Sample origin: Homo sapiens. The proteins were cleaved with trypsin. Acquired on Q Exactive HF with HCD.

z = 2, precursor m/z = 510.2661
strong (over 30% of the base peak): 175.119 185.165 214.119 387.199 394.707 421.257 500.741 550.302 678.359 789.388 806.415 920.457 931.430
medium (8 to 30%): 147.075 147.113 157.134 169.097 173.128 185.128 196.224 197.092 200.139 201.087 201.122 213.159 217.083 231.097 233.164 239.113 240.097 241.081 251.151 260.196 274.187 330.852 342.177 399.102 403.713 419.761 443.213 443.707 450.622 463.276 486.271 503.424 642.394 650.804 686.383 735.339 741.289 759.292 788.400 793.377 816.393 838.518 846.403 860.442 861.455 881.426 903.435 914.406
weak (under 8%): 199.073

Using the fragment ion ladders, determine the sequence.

The precursor sits at m/z 510.2661 with charge 2+, so the neutral mass is 1018.518 Da.

y ladder (C-terminus first), start = water + proton (19.018):
y1 175.119: +156.101 = R
y2 274.187: +99.068 = V
y3 421.257: +147.070 = F
y4 550.302: +129.045 = E
y5 678.359: +128.057 = Q
y6 806.415: +128.056 = Q
y7 920.457: +114.042 = N
Delta mass, final y ion to intact peptide (MH+): 99.07 = V

b ladder from the N-terminus, baseline proton = 1.007:
b2 214.119: +213.112 = maybe G + R, or N + V; order not shown
b3 342.177: +128.058 = Q

We match the spectrum to VNQQEFVR, calculated mass 1018.520 Da.

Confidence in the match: 99%
Interpreted peaks: 175.119: y1 +R | 274.187: y2 +V | 421.257: y3 +F | 550.302: y4 +E | 678.359: y5 +Q | 806.415: y6 +Q | 403.713: y6++ | 920.457: y7 +N | 214.119: b2 +VN | 342.177: b3 +Q | 788.400: y6-H2O | 789.388: y6-NH3 | 394.707: y6-H2O++ | 903.435: y7-NH3 | 197.092: b2-NH3